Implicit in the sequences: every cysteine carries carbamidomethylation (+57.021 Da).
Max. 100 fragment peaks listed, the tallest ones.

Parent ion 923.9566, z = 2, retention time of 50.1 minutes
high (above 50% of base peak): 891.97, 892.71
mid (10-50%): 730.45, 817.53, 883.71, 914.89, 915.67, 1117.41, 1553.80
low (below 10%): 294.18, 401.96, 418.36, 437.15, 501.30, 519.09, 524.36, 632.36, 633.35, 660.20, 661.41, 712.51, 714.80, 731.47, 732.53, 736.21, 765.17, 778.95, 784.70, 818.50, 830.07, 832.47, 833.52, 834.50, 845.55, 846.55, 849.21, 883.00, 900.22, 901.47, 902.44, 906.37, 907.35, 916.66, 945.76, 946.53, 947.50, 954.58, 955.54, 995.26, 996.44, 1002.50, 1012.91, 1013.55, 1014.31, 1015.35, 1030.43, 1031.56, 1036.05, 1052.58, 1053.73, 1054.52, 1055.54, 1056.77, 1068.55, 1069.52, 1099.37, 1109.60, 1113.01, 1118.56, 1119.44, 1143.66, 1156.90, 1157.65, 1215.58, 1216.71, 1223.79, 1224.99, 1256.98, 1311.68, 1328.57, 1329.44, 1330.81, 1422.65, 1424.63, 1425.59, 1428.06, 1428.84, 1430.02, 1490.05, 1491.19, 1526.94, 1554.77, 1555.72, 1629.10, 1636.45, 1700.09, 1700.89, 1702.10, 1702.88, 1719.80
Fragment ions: 294.18 y2 +FK, 730.45 y6, 817.53 y7 +S, 954.58 y8 +H, 1068.55 y9 +N, 1215.58 y10 +F, 1328.57 y11 +L, 765.17 y13(2+) +TV, 519.09 b4, 632.36 b5 +L, 1030.43 b8 +FNH, 1117.41 b9 +S, 1424.63 b12 +PPL, 1553.80 b13 +E, 1700.89 b14 +F, 501.30 b4-H2O, 1013.55 b8-NH3, 1002.50 a8, 914.89 p-H2O(2+), 731.47 y6 13C, 818.50 y7 13C, 955.54 y8 13C, 1069.52 y9 13C, 1118.56 b9 13C, 1216.71 y10 13C, 1329.44 y11 13C, 1425.59 b12 13C, 1554.77 b13 13C
Putative peptide: (ac)-M(ox)ETVLFNHSPPLEFK - 0.99
Modified residues: acetylation on the N-terminus and oxidation on M1
Formula: C85H127N19O25S
Monoisotopic mass: 1845.8971 Da
Matched intensity: 30%
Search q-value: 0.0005
Order taken from the database: M1-E2, T3-V4, P10-L12

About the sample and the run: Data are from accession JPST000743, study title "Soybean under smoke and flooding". Protease: trypsin. Instrument: LTQ Orbitrap. Fragment masses are of low resolution, good to about 0.5 m/z.